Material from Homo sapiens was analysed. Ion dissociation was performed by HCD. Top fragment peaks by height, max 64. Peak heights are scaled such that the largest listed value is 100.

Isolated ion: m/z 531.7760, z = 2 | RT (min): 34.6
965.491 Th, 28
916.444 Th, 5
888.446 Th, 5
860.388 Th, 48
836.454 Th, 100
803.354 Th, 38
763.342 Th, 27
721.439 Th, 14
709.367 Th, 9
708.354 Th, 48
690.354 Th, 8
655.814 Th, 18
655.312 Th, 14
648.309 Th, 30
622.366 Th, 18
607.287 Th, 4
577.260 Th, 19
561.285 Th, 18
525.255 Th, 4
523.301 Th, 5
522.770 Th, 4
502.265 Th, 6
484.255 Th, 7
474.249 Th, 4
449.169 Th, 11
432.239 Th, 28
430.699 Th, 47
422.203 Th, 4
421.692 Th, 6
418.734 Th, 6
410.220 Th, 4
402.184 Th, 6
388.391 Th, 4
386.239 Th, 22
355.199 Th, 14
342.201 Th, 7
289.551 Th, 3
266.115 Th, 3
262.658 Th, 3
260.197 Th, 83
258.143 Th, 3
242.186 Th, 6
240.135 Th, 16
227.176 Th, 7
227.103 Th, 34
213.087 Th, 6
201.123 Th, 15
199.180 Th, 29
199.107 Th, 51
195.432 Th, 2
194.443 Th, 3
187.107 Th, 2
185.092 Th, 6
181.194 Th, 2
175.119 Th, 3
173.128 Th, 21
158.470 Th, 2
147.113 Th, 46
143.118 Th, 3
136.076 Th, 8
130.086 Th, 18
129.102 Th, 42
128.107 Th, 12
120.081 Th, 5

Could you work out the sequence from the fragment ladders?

Precursor neutral mass is 1061.537 Da (m/z 531.7760, charge state 2+).

From a start of water plus a proton (19.018), the y ions read from the C-terminal end:
y1 147.113: +128.095 = K
y2 260.197: +113.084 = L/I
y4 432.239: +172.042 = a gap that fits D + G (order open)
y5 561.285: +129.046 = E
y6 708.354: +147.069 = F
y7 836.454: +128.100 = K
y8 965.491: +129.037 = E
Final y -> MH+: 97.05 = P

We read the b series from the N-terminus, starting from a proton (1.007):
b2 227.103: +226.096 = a gap that fits E + P (order open)
b3 355.199: +128.096 = K
b4 502.265: +147.066 = F
b? 803.354: +301.089 = a gap that fits D + W (order open)
b? 916.444: +113.090 = L/I
MH+ less water exceeds the last b ion by 128.09, corresponding to K

Partial sequence: PEKFE[gap 172.042]LK. I and L are not distinguished.

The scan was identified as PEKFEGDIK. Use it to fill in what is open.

172.042: GD, 172.048 by calculation
Calculated mass 1061.539 Da; observed 1061.537 Da.

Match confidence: 0.99
Fragment assignments: 147.11 y1 | 260.20 y2 | 432.24 y4 | 561.29 y5 | 708.35 y6 | 836.45 y7 | 418.73 y7^2 | 965.49 y8 | 227.10 b2 | 355.20 b3 | 502.27 b4 | 803.35 b7 | 402.18 b7^2 | 916.44 b8 | 129.10 y1-H2O | 130.09 y1-NH3 | 242.19 y2-H2O | 690.35 y6-H2O | 410.22 y7-NH3^2 | 474.25 y8-H2O^2 | 484.26 b4-H2O | 199.11 a2 | 888.45 a8 | 522.77 prec-H2O^2 | 240.14 internal EK-H2O | 258.14 internal EK | 449.17 internal FEGD | 120.08 Imm-F